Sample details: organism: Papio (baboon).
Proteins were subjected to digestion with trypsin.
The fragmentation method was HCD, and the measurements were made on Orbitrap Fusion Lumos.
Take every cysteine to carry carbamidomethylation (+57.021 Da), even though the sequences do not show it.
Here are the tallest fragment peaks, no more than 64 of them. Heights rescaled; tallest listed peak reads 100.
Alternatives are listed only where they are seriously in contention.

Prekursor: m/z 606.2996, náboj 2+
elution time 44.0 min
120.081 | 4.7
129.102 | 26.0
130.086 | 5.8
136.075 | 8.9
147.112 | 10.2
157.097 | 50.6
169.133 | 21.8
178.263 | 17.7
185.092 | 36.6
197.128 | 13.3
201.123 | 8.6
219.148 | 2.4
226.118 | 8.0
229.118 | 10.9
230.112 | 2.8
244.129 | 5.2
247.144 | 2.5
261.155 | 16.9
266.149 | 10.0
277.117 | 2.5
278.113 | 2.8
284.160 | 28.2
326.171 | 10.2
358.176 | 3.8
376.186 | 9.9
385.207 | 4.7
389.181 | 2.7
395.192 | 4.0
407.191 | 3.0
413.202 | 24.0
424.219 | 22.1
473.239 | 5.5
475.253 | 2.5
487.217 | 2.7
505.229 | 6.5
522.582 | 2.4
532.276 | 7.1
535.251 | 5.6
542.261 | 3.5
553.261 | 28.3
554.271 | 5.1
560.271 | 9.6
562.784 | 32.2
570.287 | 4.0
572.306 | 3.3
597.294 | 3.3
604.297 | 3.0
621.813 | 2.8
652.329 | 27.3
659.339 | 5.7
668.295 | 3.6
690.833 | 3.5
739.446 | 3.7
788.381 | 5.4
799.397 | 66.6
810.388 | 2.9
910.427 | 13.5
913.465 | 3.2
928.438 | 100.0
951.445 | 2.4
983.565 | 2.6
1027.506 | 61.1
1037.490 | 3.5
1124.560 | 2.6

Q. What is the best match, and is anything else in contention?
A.
  SPVEFVEYNK (0.99)

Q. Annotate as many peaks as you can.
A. 928.44 = y7; 799.40 = y6; 1027.51 = y8; 157.10 = a2; 185.09 = b2; 562.78 = y9++; 553.26 = y4; 284.16 = b3; 652.33 = y5; 129.10 = y1-H2O; 413.20 = b4; 424.22 = y3; 169.13 = int. PV-CO; 261.16 = y2; 910.43 = y7-H2O; 197.13 = int. PV; 229.12 = int. VE; 326.17 = int. PVE; 147.11 = y1; 266.15 = b3-H2O; 376.19 = int. VEF; 560.27 = b5; 136.08 = immonium Y; 201.12 = int. VE-CO; 532.28 = a5; 505.23 = int. EFVE; 130.09 = y1-NH3; 659.34 = b6; 535.25 = y4-H2O; 473.24 = int. PVEF; 788.38 = b7; 244.13 = y2-NH3; 554.27 = y9-NH3++; 120.08 = immonium F; 385.21 = a4; 395.19 = b4-H2O; 358.18 = int. VEF-H2O; 542.26 = b5-H2O; 597.29 = precursor-H2O++; 572.31 = int. PVEFV; 407.19 = y3-NH3; 278.11 = int. YN; 1124.56 = y9; 277.12 = int. EF; 475.25 = int. VEFV; 247.14 = int. FV; 219.15 = int. FV-CO; 951.45 = b8

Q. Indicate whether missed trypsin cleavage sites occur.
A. Zero.

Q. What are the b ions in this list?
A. b2, b3, b4, b5, b6, b7 and b8.